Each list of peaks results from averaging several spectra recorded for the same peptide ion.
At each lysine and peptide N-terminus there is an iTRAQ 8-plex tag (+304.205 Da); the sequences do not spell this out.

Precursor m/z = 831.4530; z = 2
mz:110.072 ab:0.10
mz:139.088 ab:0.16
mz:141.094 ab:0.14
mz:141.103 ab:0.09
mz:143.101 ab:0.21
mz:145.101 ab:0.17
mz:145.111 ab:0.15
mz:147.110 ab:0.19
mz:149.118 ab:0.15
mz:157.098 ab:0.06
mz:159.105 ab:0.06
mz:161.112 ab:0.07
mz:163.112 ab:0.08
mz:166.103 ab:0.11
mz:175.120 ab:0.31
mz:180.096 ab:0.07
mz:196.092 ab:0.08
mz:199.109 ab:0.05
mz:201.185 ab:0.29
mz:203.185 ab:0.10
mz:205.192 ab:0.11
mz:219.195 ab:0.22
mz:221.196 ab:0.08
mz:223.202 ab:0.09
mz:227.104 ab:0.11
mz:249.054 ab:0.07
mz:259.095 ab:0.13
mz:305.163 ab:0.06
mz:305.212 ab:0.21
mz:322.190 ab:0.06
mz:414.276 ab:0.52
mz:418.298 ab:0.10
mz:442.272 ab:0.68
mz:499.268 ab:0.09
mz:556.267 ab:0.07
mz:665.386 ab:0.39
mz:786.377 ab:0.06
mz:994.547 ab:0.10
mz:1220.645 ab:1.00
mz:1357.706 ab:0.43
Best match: HPELTDMVIFR
Assignment confidence: near certain
Runners-up: none
Molecular formula: C68[13C]7H120N19[15N]O20S
Explained intensity: 52%
Bonds covered: 5 of 10
From protein: Isocitrate dehydrogenase [NADP] (icd, P08200)
Location: 143-153
Order not shown by the fragments: P2-E3, L4-D6, M7-I9
Marked peaks:
mz:110.072 ab:0.10 H immonium
mz:139.088 ab:0.16 ?
mz:141.094 ab:0.14 ?
mz:141.103 ab:0.09 ?
mz:143.101 ab:0.21 ?
mz:145.101 ab:0.17 ?
mz:145.111 ab:0.15 ?
mz:147.110 ab:0.19 ?
mz:149.118 ab:0.15 ?
mz:157.098 ab:0.06 ?
mz:159.105 ab:0.06 ?
mz:161.112 ab:0.07 ?
mz:163.112 ab:0.08 ?
mz:166.103 ab:0.11 ?
mz:175.120 ab:0.31 y1
mz:180.096 ab:0.07 ?
mz:196.092 ab:0.08 ?
mz:199.109 ab:0.05 internal PE-CO
mz:201.185 ab:0.29 ?
mz:203.185 ab:0.10 ?
mz:205.192 ab:0.11 ?
mz:219.195 ab:0.22 ?
mz:221.196 ab:0.08 ?
mz:223.202 ab:0.09 ?
mz:227.104 ab:0.11 internal PE
mz:249.054 ab:0.07 ?
mz:259.095 ab:0.13 ?
mz:305.163 ab:0.06 y2-NH3
mz:305.212 ab:0.21 intact tag
mz:322.190 ab:0.06 y2
mz:414.276 ab:0.52 a1
mz:418.298 ab:0.10 ?
mz:442.272 ab:0.68 b1
mz:499.268 ab:0.09 b6^2
mz:556.267 ab:0.07 internal PELTD
mz:665.386 ab:0.39 y5
mz:786.377 ab:0.06 ?
mz:994.547 ab:0.10 y8
mz:1220.645 ab:1.00 y10
mz:1357.706 ab:0.43 ?

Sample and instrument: The sample was sourced from Escherichia coli. Frag. method: HCD.